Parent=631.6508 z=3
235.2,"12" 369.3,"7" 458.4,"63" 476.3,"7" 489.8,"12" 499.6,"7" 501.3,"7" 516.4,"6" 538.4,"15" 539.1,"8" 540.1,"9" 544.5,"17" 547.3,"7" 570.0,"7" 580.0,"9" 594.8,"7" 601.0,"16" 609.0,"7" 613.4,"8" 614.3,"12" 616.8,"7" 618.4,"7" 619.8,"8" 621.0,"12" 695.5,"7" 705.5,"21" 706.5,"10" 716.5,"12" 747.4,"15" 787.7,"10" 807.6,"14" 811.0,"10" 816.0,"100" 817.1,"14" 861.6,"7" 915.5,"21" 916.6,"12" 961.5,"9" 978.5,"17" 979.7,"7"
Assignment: DFPIDNLYPLASANSAGK
ID confidence: strong
Close rivals: none close
PTMs: none
Bonds covered: 7 of 17
Neutral mass: 1891.931 Da
Labelled peaks: 816.0 = y16^2; 458.4 = y10^2; 705.5 = y8; 915.5 = y10; 978.5 = b8; 538.4 = b9^2; 489.8 = b8^2; 235.2 = a2; 916.6 = y10 isotope; 706.5 = y8 isotope; 540.1 = y11^2; 961.5 = b8-17; 547.3 = y6; 476.3 = y5; 594.8 = b10^2; 979.7 = b8 isotope

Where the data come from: The study covers Bathymodiolus thermophilus and Bathymodiolus azoricus. Recorded for this sample: material: gill tissue. Enzyme: trypsin. Fragment m/z values are accurate only to about 0.5.